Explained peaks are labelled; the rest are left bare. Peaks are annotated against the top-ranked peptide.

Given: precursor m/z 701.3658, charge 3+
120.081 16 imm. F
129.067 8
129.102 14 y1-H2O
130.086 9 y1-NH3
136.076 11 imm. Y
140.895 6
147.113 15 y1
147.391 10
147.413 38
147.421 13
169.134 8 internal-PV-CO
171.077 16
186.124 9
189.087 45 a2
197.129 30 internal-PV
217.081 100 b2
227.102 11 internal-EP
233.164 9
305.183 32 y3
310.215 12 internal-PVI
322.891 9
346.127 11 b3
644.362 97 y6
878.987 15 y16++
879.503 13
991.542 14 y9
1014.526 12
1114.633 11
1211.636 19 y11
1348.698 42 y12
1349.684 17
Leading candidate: TDEPVIVHGYTFVPEISAK (0.90)
Precursor mass error: +1.1 ppm; Matched intensity: 75%; Bonds covered: 8 of 18; Observed mass: 2101.076 Da

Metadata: The study's record names Spodoptera frugiperda and Trichoplusia ni. Sample conditions: strain: High Five; material: cells; extract: tryptic peptides, high pH reversed-phase prefractionated; method: MaxQuant Andromeda peak list, HCD FTMS. Peptides were generated by digestion with trypsin. Processing: isotope clusters collapsed and converted to charge 1; other peaks left as measured.